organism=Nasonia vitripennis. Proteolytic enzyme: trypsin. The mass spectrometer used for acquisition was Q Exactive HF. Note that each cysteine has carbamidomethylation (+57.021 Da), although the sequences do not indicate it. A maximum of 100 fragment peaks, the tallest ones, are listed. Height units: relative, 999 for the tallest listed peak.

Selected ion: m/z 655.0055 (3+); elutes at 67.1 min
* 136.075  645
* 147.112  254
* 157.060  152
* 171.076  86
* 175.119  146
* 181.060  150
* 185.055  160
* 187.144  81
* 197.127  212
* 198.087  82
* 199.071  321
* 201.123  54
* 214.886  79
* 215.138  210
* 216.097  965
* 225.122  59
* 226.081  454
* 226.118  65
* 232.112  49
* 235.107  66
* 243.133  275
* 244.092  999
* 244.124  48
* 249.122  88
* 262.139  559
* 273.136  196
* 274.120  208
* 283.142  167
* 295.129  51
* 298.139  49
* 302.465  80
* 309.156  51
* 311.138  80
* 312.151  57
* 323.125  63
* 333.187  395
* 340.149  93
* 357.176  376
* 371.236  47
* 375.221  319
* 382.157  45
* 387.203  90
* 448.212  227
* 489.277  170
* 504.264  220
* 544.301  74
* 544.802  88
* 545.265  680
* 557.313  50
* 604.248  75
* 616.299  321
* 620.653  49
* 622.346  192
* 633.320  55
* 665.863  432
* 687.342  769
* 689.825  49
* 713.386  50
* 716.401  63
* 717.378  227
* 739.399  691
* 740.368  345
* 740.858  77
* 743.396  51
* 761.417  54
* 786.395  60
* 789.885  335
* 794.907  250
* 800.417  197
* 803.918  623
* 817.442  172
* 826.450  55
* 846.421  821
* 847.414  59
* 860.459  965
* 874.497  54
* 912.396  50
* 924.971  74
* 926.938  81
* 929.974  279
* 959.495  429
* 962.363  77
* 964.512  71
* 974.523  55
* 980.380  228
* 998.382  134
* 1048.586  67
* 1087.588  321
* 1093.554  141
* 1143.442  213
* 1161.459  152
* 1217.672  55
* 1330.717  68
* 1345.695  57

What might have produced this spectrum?
NELEFSGVKIENVEIDK (prob. 0.99)

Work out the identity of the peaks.
147.11 → y1+
215.14 → int EL-CO
216.10 → a2+
225.12 → int EL-H2O
226.08 → b2-H2O+
235.11 → int FS
243.13 → int EL
244.09 → b2+
244.12 → y4-NH3++
262.14 → y2+
340.15 → b3-NH3+
357.18 → b3+
375.22 → y3+
504.26 → y4+
544.30 → y9++
544.80 → y9++ isotope
622.35 → y11++
665.86 → y12++
717.38 → y6+
739.40 → y13++
803.92 → y14++
846.42 → y7+
860.46 → y15++
924.97 → y16++
959.50 → y8+
1087.59 → y9+
1330.72 → y12+
Apparently also in the isolation window: DFGHFYGSSYIAAPDGTR/3 at m/z 654.30, with y1+ 175.12, y3+ 333.19, y4+ 448.21, y5+ 545.27, b5+ 604.25, y6+ 616.30, y7+ 687.34, b10+ 1161.46